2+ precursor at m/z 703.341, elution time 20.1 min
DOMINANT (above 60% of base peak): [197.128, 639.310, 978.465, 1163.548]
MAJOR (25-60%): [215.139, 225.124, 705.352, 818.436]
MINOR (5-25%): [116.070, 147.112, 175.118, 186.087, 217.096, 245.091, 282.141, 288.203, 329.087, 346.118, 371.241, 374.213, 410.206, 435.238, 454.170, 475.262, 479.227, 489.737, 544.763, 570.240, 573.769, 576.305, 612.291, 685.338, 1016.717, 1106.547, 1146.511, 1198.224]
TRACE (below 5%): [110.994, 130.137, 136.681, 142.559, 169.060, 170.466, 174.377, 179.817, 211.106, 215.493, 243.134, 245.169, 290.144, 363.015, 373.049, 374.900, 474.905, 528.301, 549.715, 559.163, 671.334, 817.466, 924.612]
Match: [Acetyl]-TVGQC[Carbamidomethyl]LETTAQR (99%)
Mods: acetylation on the N-terminus and carbamidomethylation on C5
Chemical formula: C56H96N18O22S
Calculated mass: 1404.6667 Da
Bonds covered: 8 of 11
Observed mass: 1404.667 Da
Order not fixed by the main ion series: T1-V2, G3-Q4, A10-Q11
Explained peaks: 116.07 a_1; 175.12 y_1; 186.09 int. GQ; 215.14 a_2; 225.12 b_2-H2O; 243.13 b_2; 346.12 int. GQC[Carbamidomethyl]; 374.21 y_3; 410.21 b_4-H2O; 475.26 y_4; 489.74 y_8 2+; 544.76 y_9-H2O 2+; 573.77 y_10-NH3 2+; 576.31 y_5; 705.35 y_6; 818.44 y_7; 978.47 y_8; 1146.51 y_10-NH3; 1163.55 y_10

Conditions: Species: Homo sapiens. Cleavage enzyme: trypsin. For these spectra the fragmentation method was HCD.